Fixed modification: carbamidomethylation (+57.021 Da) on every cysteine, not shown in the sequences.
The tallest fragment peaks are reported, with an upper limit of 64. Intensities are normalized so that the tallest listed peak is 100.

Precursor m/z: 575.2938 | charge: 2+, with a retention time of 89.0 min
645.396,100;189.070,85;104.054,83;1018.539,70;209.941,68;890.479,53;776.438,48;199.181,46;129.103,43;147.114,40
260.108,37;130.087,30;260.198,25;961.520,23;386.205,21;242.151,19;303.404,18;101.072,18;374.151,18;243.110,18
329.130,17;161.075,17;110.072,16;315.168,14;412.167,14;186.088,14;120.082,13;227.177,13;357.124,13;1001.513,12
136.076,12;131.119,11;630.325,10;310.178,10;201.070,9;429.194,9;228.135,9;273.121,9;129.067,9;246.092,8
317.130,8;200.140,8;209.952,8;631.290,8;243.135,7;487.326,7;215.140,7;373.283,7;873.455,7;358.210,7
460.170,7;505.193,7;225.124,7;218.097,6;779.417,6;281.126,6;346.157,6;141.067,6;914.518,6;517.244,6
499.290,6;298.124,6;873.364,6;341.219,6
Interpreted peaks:
y1 147.114
y2 260.198
y3 373.283
y4 487.326
y6 645.396
y7 776.438
y8 890.479
y9 961.520
y10 1018.539
b2 189.070
b3 260.108
b4 374.151
b5 505.193
y1-H2O 129.103
y1-NH3 130.087
y8-NH3 873.455
y10-NH3 1001.513
b4-NH3 357.124
b9-NH3 873.364
a2 161.075
a4 346.157
internal GA-CO 101.072
internal GA 129.067
internal AN 186.088
internal LI-CO 199.181
internal NL-CO 200.140
internal NM-CO 218.097
internal LI 227.177
internal NL 228.135
internal GAN 243.110
internal NM 246.092
internal ASN 273.121
internal SNL 315.168
internal ANM 317.130
internal NLI 341.219
internal ASNL 386.205
imm M 104.054
Sequence: MGANMASNLIK (prob. 0.99)
PTMs: none
Elemental formula: C47H84N14O15S2
Mass error: +4.2 ppm
Matched intensity: 75%
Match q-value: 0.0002
Measured neutral mass: 1148.573 Da
Termini: one end was not made by the enzyme

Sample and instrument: Sampled organism(s): Drosophila melanogaster. The enzyme used for digestion was trypsin. Which fragmentation method? HCD.